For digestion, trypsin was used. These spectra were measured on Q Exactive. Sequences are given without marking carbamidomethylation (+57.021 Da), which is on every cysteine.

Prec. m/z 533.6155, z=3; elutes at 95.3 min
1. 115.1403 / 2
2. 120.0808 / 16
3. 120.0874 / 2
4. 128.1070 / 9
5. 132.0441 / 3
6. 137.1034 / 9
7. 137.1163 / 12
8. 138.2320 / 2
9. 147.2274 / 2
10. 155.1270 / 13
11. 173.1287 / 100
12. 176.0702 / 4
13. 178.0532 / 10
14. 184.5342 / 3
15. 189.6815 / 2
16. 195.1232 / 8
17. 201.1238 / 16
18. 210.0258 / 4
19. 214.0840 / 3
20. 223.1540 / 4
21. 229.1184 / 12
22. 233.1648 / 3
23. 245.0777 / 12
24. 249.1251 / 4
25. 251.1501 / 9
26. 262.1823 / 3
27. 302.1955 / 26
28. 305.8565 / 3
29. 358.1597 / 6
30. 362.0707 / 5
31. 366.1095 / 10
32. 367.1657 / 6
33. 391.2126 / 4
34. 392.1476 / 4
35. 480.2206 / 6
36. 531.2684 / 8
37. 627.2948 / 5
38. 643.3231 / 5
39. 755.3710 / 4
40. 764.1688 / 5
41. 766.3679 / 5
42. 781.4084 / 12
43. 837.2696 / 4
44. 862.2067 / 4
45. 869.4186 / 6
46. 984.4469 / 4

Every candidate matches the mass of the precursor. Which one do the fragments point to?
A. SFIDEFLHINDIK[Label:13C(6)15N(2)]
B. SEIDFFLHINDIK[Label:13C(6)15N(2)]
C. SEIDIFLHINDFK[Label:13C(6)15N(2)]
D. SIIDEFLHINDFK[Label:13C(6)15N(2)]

SIIDEFLHINDFK[Label:13C(6)15N(2)], option D. The matched b and y ions number 1 for A, 1 for B, 5 for C and 7 for D.

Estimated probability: 0.99
Fragment annotation:
a2	173.1287
y2	302.1955
b2	201.1238
imm. F	120.0808
y1	155.1270
ID internal	229.1184
DE internal	245.0777
y1-H2O	137.1163
y6	781.4084
LH internal	251.1501
y4	531.2684
HIND internal	480.2206
IDE internal	358.1597
y10(2+)	643.3231
DEF internal	392.1476
y6(2+)	391.2126
LH-CO internal	223.1540